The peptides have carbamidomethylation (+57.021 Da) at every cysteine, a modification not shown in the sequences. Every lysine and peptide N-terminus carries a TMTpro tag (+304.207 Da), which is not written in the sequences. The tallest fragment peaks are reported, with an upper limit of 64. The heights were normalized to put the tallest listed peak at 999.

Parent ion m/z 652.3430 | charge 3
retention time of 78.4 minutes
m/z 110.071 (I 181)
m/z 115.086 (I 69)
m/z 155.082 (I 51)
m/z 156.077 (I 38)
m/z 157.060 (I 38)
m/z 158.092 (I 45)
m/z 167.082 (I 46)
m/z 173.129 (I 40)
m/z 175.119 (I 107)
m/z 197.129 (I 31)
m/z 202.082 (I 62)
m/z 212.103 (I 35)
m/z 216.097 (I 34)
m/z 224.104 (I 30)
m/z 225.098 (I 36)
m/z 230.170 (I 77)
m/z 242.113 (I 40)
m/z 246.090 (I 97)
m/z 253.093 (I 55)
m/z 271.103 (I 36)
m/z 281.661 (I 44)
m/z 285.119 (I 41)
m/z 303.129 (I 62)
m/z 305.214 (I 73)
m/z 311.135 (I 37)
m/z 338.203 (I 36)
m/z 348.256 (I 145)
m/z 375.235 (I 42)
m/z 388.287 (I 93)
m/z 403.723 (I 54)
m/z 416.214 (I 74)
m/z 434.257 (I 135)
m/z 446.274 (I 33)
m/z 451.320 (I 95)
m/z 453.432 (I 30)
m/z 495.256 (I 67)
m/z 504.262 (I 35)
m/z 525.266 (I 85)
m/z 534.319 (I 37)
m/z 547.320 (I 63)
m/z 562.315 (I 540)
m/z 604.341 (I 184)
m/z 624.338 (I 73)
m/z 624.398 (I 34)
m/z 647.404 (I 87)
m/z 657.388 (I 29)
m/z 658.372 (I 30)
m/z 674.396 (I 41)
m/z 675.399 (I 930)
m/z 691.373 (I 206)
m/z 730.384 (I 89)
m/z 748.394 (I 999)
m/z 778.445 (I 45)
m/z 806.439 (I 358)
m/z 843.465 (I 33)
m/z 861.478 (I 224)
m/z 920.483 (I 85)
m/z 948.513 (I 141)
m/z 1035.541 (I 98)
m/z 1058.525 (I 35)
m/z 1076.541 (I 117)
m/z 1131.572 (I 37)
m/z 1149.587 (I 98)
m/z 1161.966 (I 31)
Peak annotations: y1 175.119, y3 375.235, y4 446.274, y5 547.320, y6 604.341, y7 691.373, y8 748.394, y9 861.478, y10 948.513, y11 1035.541, y12 1149.587, b1 434.257, b2 562.315, b3 675.399, b4 806.439, b5 920.483, y1-NH3 158.092, y8-H2O 730.384, y9-H2O 843.465, y12-H2O 1131.572, b3-H2O 657.388, b3-NH3 658.372, b7-H2O 1076.541, a2 534.319, a3 647.404, a4 778.445, int(NS) 202.082, int(MN) 246.090, int(GSGT) 303.129, tag ion 305.214
Leading candidate: EQLMNSSLGSGTASLR (99%)
Precursor mass error: -2.2 ppm
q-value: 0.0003

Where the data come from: Species of origin: Rattus norvegicus. Recorded for this sample: material: hippocampus; time: aged (70 weeks old at start); extract: phosphopeptide enrichment; tmt mix: ethanol gavage and water gavage rats; fraction: 5. enzyme=trypsin. The instrument was Q Exactive HF.